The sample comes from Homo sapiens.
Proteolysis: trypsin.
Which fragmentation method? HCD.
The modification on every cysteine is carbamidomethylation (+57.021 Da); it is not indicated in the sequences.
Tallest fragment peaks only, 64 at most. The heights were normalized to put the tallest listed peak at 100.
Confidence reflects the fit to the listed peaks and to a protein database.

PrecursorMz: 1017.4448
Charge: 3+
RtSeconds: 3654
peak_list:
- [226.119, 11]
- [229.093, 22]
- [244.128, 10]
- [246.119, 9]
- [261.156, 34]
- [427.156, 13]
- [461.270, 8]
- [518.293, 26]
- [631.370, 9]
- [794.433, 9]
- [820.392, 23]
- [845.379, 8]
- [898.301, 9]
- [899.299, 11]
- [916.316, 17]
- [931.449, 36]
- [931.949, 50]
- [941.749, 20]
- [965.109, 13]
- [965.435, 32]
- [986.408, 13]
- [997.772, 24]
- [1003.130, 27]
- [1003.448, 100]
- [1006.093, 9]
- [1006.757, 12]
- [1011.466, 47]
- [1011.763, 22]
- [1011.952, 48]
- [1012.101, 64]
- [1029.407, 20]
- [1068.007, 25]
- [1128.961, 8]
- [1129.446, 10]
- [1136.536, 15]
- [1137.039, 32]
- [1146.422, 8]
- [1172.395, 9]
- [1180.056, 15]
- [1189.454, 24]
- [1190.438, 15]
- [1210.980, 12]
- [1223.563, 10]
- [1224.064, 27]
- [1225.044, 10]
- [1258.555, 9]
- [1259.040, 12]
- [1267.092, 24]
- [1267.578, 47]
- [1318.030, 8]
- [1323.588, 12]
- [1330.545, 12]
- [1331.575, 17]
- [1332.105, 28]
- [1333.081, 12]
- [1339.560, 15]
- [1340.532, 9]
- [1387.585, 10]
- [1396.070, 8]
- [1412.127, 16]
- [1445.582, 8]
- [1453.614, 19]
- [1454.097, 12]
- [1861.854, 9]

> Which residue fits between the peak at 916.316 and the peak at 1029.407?
Measured gap 113.091 versus residue mass 113.084: a match to leucine or isoleucine (L/I).

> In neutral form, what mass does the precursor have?
3049.313 Da, which is the difference m/z − 1.00728 multiplied by 3.

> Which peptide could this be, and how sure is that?
(carb)-NACESSSHICPYCNREFTYIGSLNK
Confidence in the match: firm

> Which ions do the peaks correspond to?
  229.093 b2
  244.128 y2-NH3
  261.156 y2
  461.270 y4
  518.293 y5
  631.370 y6
  794.433 y7
  898.301 b8-H2O
  899.299 b8-NH3
  916.316 b8
  931.449 y15^2
  931.949 y15^2 13C
  1011.466 y16^2
  1011.763 p-NH3^3
  1012.101 p-NH3^3 13C
  1029.407 b9
  1068.007 y17^2
  1128.961 b18^2
  1136.536 y18^2
  1137.039 y18^2 13C
  1172.395 b10-NH3
  1180.056 y19^2
  1189.454 b10
  1223.563 y20^2
  1224.064 y20^2 13C
  1258.555 y21-NH3^2
  1267.092 y21^2
  1330.545 b22-NH3^2
  1861.854 y15

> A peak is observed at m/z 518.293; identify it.
At m/z 518.293: y5, corresponding to the last 5 residues (GSLNK), charge 1+.